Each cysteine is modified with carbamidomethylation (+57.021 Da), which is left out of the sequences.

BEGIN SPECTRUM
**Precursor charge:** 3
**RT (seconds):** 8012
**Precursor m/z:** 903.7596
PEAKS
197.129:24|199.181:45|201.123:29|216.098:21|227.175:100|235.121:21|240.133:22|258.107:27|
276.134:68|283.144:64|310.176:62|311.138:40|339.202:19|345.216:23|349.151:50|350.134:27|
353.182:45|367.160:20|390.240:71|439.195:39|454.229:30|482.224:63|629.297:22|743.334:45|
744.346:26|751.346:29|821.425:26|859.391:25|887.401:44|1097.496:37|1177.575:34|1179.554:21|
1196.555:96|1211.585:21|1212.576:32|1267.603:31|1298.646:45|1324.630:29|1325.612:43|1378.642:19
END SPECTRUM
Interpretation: WSNEKVDELFHGAPIQDGNFDYK [90%]
Calculated mass: 2708.2507 Da | Bond coverage: 6 of 22 | Protein: Myosin regulatory light chain ef-hand protein (A0A5K4FCT1) | Measured neutral mass: 2708.257 Da | Order taken from the database: W1-D7, E8-H11, P14-D17, G18-D21, Y22-K23
Fragment matches:
  310.176 y_2
  339.202 internal PIQ
  454.229 internal PIQD
  743.334 y_6
  859.391 b_7
  1196.555 y_10
  1267.603 y_11
  1324.630 y_12

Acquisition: Organism of origin: Schistosoma mansoni. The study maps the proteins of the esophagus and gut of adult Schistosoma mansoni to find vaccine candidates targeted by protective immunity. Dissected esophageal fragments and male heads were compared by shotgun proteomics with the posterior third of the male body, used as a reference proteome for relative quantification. Sample details: material: male posterior third (back end); time: adult, 45 days after mouse infection; sex: male. For digestion, trypsin was used.